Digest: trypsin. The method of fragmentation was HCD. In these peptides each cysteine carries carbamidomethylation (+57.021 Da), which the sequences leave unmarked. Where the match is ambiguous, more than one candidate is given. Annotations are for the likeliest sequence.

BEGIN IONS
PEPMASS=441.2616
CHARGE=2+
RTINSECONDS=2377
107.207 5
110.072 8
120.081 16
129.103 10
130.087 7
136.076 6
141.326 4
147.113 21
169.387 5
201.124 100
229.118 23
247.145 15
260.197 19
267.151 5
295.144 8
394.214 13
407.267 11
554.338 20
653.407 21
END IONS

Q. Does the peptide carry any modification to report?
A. No, none.

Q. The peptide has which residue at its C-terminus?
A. The residue is lysine (K).

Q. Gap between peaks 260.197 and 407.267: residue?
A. Delta = 147.070; match: phenylalanine (F) (residue mass 147.068).

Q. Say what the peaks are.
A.
| m/z | ion |
|---|---|
| 147.11 | y1 +K |
| 260.20 | y2 +L |
| 407.27 | y3 +F |
| 554.34 | y4 +F |
| 653.41 | y5 +V |
| 229.12 | b2 +DL |
| 129.10 | y1-H2O |
| 130.09 | y1-NH3 |
| 201.12 | a2 |
| 247.15 | internal VF |
| 267.15 | internal FF-CO |
| 295.14 | internal FF |
| 394.21 | internal VFF |
| 120.08 | imm. F |

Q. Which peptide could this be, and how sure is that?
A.
* DLVFFLK	almost certain

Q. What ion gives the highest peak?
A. Ion a2 is the peak at m/z 201.124: the first 2 residues (DL), charge 1+, minus CO.

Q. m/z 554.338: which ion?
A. m/z 554.338 is due to y4, that is, the last 4 residues (FFLK), charge 1+.